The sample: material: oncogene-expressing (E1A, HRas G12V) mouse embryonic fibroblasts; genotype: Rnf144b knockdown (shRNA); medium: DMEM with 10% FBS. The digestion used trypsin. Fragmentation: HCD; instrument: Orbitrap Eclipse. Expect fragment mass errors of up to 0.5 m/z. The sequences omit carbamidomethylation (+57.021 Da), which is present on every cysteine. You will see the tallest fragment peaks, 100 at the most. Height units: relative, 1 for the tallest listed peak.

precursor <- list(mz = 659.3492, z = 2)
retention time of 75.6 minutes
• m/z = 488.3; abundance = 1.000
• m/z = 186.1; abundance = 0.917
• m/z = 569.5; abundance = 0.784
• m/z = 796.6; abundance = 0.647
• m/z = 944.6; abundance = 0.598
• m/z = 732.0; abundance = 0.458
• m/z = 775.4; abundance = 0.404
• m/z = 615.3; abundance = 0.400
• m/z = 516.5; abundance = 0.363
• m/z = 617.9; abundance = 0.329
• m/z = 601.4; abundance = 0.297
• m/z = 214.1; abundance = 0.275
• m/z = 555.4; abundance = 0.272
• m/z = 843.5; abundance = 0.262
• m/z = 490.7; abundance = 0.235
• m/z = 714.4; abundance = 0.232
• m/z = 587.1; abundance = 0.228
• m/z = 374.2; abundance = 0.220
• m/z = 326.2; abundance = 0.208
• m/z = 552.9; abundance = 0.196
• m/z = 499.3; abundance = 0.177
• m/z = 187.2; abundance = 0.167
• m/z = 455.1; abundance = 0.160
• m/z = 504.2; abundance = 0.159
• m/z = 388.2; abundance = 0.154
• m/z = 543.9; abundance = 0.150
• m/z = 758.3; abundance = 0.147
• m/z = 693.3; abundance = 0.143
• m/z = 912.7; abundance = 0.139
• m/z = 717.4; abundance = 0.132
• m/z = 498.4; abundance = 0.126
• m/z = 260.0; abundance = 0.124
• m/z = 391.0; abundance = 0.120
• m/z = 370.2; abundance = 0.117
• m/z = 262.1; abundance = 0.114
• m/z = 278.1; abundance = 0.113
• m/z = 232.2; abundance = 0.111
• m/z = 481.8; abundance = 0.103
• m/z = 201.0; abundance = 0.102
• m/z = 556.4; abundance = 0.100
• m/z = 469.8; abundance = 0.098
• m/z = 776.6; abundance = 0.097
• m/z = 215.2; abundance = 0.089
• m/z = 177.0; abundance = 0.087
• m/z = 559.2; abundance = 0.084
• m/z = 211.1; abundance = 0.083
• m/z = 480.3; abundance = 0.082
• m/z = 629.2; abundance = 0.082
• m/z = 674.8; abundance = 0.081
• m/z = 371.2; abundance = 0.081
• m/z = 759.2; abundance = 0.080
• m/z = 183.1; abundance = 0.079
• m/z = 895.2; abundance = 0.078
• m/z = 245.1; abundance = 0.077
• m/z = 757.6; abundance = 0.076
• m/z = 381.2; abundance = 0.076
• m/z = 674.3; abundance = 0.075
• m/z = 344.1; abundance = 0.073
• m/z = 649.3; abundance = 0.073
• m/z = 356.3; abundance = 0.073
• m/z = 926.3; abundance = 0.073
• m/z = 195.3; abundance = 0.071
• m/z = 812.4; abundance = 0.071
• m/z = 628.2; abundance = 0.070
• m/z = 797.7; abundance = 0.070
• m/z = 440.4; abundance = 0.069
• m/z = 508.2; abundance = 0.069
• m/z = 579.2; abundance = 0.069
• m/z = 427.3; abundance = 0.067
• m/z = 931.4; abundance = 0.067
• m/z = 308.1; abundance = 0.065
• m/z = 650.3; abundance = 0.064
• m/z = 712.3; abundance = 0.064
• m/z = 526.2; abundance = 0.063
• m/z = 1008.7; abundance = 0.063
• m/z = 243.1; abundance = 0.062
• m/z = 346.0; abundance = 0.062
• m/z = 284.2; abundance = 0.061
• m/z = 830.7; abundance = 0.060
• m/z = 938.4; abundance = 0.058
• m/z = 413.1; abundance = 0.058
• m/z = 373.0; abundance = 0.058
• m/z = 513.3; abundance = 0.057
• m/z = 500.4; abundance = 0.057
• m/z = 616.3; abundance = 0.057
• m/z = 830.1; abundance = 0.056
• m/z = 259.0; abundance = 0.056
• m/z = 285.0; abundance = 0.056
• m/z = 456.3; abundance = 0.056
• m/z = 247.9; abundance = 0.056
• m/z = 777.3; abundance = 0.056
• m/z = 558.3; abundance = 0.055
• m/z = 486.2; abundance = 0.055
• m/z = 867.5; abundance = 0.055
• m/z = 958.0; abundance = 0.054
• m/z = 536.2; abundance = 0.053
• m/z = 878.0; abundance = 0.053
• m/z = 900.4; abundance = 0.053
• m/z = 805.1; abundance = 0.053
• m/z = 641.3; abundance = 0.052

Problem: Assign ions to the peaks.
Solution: y2+ = 278.1, y4+ = 488.3, y5+ = 601.4, y6+ = 714.4, y7+ = 843.5, y8+ = 944.6, y9++ = 552.9, b2+ = 214.1, b3+ = 374.2, b6+ = 717.4, b7-H2O+ = 812.4, a2+ = 186.1

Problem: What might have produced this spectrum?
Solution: NVCTELLPIMK (confident)

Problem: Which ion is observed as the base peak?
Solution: The signal at m/z 488.3 is annotated y4+: the last 4 residues (PIMK), charge 1+.